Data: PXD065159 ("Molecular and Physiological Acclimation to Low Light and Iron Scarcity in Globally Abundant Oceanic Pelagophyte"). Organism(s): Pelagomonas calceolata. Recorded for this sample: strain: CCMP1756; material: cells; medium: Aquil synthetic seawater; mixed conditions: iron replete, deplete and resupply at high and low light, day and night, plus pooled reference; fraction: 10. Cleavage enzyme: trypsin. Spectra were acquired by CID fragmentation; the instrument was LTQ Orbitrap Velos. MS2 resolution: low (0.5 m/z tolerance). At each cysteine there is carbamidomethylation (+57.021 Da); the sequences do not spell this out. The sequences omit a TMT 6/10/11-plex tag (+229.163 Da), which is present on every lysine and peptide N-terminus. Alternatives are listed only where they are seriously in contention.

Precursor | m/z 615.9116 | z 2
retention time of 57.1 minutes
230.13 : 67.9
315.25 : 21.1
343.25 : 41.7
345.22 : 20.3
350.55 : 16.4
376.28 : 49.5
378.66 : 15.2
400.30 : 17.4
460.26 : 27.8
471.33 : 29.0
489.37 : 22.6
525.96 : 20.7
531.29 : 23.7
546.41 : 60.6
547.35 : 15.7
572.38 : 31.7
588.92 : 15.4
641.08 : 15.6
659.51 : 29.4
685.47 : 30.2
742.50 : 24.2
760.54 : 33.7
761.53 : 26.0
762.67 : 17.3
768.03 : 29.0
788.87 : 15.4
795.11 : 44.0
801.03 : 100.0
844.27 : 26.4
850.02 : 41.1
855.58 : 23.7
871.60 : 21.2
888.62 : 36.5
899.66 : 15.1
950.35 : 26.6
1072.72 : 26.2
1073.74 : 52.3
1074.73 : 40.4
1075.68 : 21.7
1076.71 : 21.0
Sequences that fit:
#1 IQTLGIK | high
Modified residues: only the fixed ones
Formula: C51[13C]8H105N11[15N]2O14
Bond coverage: 6 of 6
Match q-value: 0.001
Precursor neutral mass: 1229.809 Da
Peaks accounted for:
230.13 : 67.9 [n/a]
315.25 : 21.1 [a1]
343.25 : 41.7 [b1]
345.22 : 20.3 [n/a]
350.55 : 16.4 [n/a]
376.28 : 49.5 [y1]
378.66 : 15.2 [n/a]
400.30 : 17.4 [n/a]
460.26 : 27.8 [n/a]
471.33 : 29.0 [b2]
489.37 : 22.6 [y2]
525.96 : 20.7 [n/a]
531.29 : 23.7 [n/a]
546.41 : 60.6 [y3]
547.35 : 15.7 [y3 isotope]
572.38 : 31.7 [b3]
588.92 : 15.4 [n/a]
641.08 : 15.6 [n/a]
659.51 : 29.4 [y4]
685.47 : 30.2 [b4]
742.50 : 24.2 [b5]
760.54 : 33.7 [y5]
761.53 : 26.0 [n/a]
762.67 : 17.3 [n/a]
768.03 : 29.0 [n/a]
788.87 : 15.4 [n/a]
795.11 : 44.0 [n/a]
801.03 : 100.0 [n/a]
844.27 : 26.4 [n/a]
850.02 : 41.1 [n/a]
855.58 : 23.7 [b6]
871.60 : 21.2 [y6-NH3]
888.62 : 36.5 [y6]
899.66 : 15.1 [n/a]
950.35 : 26.6 [n/a]
1072.72 : 26.2 [n/a]
1073.74 : 52.3 [n/a]
1074.73 : 40.4 [n/a]
1075.68 : 21.7 [n/a]
1076.71 : 21.0 [n/a]